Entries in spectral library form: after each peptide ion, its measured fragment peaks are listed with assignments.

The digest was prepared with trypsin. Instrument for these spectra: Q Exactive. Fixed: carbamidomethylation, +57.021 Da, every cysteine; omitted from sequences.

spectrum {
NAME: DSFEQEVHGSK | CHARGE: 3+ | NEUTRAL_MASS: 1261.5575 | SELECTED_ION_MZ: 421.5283
          MZ            I   assignment
--------------------------------------
     120.082          999       imm(F)
     175.072          286           a2
     110.072          269       imm(H)
     428.227          215           y4
     130.051          207
     291.167          198           y3
     767.372          185       y7-NH3
     129.103          159       y1-H2O
     207.114          138
     129.066          126
     249.124          124   int(FE-CO)
     240.098          123  int(EQ-H2O)
     203.103          114
     895.432          112       y8-H2O
     195.089          100      int(HG)
     147.113           98           y1
     527.295           83           y5
     130.087           80       y1-NH3
     656.337           79           y6
     157.061           70
     115.051           66
     203.067           61           b2
     103.055           57
     369.140           55
     156.077           50
     878.414           46
     410.217           45       y4-H2O
     258.109           41      int(EQ)
     234.146           41           y2
     186.092           37
     237.135           37      int(VH)
     477.211           36
     300.130           35
     277.119           35      int(FE)
     449.217           34
     282.120           34     int(HGS)
     784.397           34           y7
     913.440           34           y8
     217.098           33
     101.070           31       imm(Q)
     383.697           29   y7-H2O(2+)
     366.178           28     int(EVH)
     172.076           24
     212.104           23
     638.319           22
     185.056           22       b2-H2O
     304.131           21
     273.156           21       y3-H2O
     241.080           21
     348.168           21 int(EVH-H2O)
     319.667           21   y6-H2O(2+)
     332.126           21       b3-H2O
     139.050           21
     352.115           20
     245.093           20
     112.040           20
     405.183           20
     534.231           19
     147.077           18
     136.076           17
     189.103           17
     130.064           17
     766.382           17       y7-H2O
     162.092           16
     216.135           15       y2-H2O
     469.209           14
     166.062           14
     144.081           12
     209.140           11   int(VH-CO)
     158.046           11
     621.269           11
     294.157           10     int(VHG)
}
Reliability: very high, 99%

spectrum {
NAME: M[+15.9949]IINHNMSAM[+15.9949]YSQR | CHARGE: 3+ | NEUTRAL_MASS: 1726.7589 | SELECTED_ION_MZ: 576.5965
          MZ            I   assignment
--------------------------------------
     110.072          999       imm(H)
     173.129          965
     233.133          939           a2
     794.381          756     y7-CH4SO
     675.359          694     b6-CH4SO
     169.134          683
    1135.569          637
     553.276          614           y4
    1153.586          557
     951.462          543
     707.348          517     y6-CH4SO
     636.314          500     y5-CH4SO
    1039.456          475
     175.120          456           y1
     390.210          431           y3
     252.110          382
     136.076          379       imm(Y)
     447.699          337
     561.313          316     b5-CH4SO
     822.414          284
     201.124          262
     129.103          253
     837.455          241
     141.102          207
     925.427          207     y8-CH4SO
     104.054          180       imm(M)
     771.342          179           y6
     700.310          171           y5
     513.247          168
     659.345          165
     261.127          154           b2
     926.417          147
     124.113          142
     101.071          141       imm(Q)
     216.099          138
     858.371          137           y7
     490.243          136
    1239.521          132
     373.184          132       y3-NH3
     235.083          130
     303.178          129           y2
     286.151          124       y2-NH3
     417.221          122
     546.261          121
     267.163          119
     365.194          110     int(INH)
     370.181          108       b6(2+)
    1103.468          106           y9
     158.093          100       y1-NH3
     147.113           94
     318.660           93
     214.119           90
     479.236           88    int(INHN)
     217.137           87
     207.088           86
     130.032           84
     102.056           83
     366.150           78     int(NHN)
     477.254           76
     468.248           75
     152.107           71
     989.421           70           y8
     112.088           66   imm(R-NH3)
     138.055           64
     330.169           62
     739.352           62           b6
     339.177           55
     602.302           55
     456.705           53
     504.240           53
     859.391           51
     609.283           50
     329.673           47
     120.081           46
     116.071           45
     413.206           45
     183.113           45
     588.763           45
     740.395           45
     324.186           45
     563.254           45
     259.165           45
     647.334           44
     544.289           42
     310.215           42     b3-CH4SO
     224.114           41
     424.255           41     b4-CH4SO
     148.042           40
     234.099           39
     680.294           39
    1022.432           38
     645.780           38
     247.108           37
     115.087           37
     547.254           37
     375.180           37
     268.141           36
     566.210           35
     933.450           34
     551.261           34
}
Reliability: very high, 99%

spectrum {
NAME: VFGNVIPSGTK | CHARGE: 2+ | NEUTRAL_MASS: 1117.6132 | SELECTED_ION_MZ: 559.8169
          MZ            I   assignment
--------------------------------------
     120.081          999       imm(F)
     489.267          738           y5
     219.150          340           a2
     104.053          134
     271.141           86     int(GNV)
     443.394           77
     129.102           73       y1-H2O
     759.436           71
     172.071           70      int(GN)
    1138.088           67
     392.212           66           y4
     872.483           65           y9
     247.144           65           b2
     471.259           59       y5-H2O
     667.451           57
     602.347           54           y6
     479.477           50
     147.113           45           y1
     184.724           44
     309.871           42
     354.855           41
     307.854           40
     327.468           39
     305.181           39           y3
     158.964           39
     147.660           34
}
Reliability: very high, 99%

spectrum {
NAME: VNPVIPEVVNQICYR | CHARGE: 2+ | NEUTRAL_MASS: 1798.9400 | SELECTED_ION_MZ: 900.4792
          MZ            I   assignment
--------------------------------------
    1277.633          999          y10
     197.129          247      int(PV)
     169.134          165   int(PV-CO)
     214.119          164           b2
     311.172          153           b3
    1390.690          127          y11
     410.241           86           b4
     310.214           58     int(PVI)
     382.243           48           a4
     227.102           31      int(PE)
    1586.824           31          y13
    1051.532           26           y8
     952.459           23           y7
     129.103           19
     326.172           19     int(PEV)
     175.119           19           y1
     393.210           18       b4-NH3
     136.076           18       imm(Y)
    1392.714           18
    1260.600           18      y10-NH3
     639.322           17      y10(2+)
     197.092           17       b2-NH3
    1444.596           16
     294.143           16       b3-NH3
     268.165           15
    1280.624           15
    1136.034           15
     169.098           15
    1209.378           14
     854.401           14
    1181.564           14
     213.159           12      int(VI)
     283.176           12           a3
     424.251           12
     425.242           12    int(PEVV)
     199.107           11   int(PE-CO)
     243.109           11      int(NQ)
     173.093           11
     282.217           10
}
Reliability: very high, 99%

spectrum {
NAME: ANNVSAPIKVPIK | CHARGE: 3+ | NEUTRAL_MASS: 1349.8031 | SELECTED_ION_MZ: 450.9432
          MZ            I   assignment
--------------------------------------
     794.552          999           y7
     357.251          854           y3
     129.103          747       y1-H2O
     183.150          655
     186.124          527
     141.066          478
     438.310          451       y4-H2O
     186.088          430           b2
     147.113          422           y1
     169.061          379       b2-NH3
     339.240          374       y3-H2O
     259.166          366
     211.145          304
     169.097          283
     584.417          275           y5
     456.320          252           y4
     596.379          204
     131.082          184
     136.076          176
     141.103          171
     337.152          154
     214.119          145
     266.115          144
     363.131          130
     229.094          130
     952.618          125           y9
     369.251          118
     697.495          118           y6
     283.141          115
     420.298          113
     260.197          108           y2
     509.347          103
     120.081          100
     127.087           95
     283.109           93
     256.129           80     int(SAP)
     620.447           78
     228.171           74
     311.135           71
     152.035           70
     212.067           68
     300.131           64           b3
     433.298           64       y8(2+)
     158.093           61           a2
     159.077           59
     184.072           57
     491.337           55
     197.129           54
     240.134           53
     242.187           50       y2-H2O
     152.071           47
     195.041           43
     578.369           38
     434.169           38
     267.097           37
     224.104           36
     328.164           35     int(NNV)
     442.758           32
     249.090           31
     865.578           31
     197.093           28
     406.174           28
     535.362           27   int(PIKVP)
     159.113           26
     136.062           26
     648.444           26  int(PIKVPI)
     354.178           25
     175.120           24
     127.051           23
     410.274           22    int(APIK)
     115.051           22
     282.184           21     int(API)
     523.225           21
     294.109           20
     341.220           20
     218.650           19
     292.129           19
     256.165           17
     353.146           17
     398.170           17
     550.376           16
     766.481           16
     655.498           15
     522.304           14
     238.118           14 int(SAP-H2O)
     268.128           13
     310.214           13     int(VPI)
     238.081           13
     389.273           13
     257.091           12
}
Reliability: very high, 99%